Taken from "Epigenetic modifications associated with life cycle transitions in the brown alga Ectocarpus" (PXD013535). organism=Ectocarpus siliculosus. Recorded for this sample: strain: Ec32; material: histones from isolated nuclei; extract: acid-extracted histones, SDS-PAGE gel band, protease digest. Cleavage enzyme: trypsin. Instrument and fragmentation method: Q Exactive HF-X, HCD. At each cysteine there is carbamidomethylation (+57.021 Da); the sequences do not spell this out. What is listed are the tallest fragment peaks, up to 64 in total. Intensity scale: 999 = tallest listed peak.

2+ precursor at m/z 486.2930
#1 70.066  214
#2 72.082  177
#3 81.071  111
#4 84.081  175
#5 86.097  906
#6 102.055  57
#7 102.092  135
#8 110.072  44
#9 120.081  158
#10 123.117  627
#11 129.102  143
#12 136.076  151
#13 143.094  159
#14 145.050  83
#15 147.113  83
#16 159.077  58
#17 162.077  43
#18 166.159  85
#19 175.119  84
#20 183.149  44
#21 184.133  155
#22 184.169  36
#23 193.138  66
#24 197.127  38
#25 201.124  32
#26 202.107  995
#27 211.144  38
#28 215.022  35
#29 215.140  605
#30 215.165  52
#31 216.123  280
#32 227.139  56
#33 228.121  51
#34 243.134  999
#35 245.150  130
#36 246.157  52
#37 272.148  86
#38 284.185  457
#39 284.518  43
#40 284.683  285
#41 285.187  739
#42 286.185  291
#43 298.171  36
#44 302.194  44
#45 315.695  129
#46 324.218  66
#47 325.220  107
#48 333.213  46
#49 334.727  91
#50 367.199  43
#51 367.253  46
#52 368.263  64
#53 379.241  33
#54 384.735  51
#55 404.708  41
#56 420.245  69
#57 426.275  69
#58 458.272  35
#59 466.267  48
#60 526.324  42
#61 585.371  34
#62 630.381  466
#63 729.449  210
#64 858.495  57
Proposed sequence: IEVPLSSVK, 99%
Modified residues: none
Elemental formula: C44H78N10O14
Precursor mass error: +1.6 ppm
Share of listed intensity explained: 40%
Bond coverage: 6 of 8
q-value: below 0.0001
Residues the ladder does not order: P4-L5, S7-V8
Matched peaks:
147.11,y1
333.21,y3
420.25,y4
630.38,y6
315.70,y6^2
729.45,y7
858.50,y8
243.13,b2
129.10,y1-H2O
215.14,a2
70.07,immonium P
72.08,immonium V
84.08,immonium K-NH3
86.10,immonium L/I
102.06,immonium E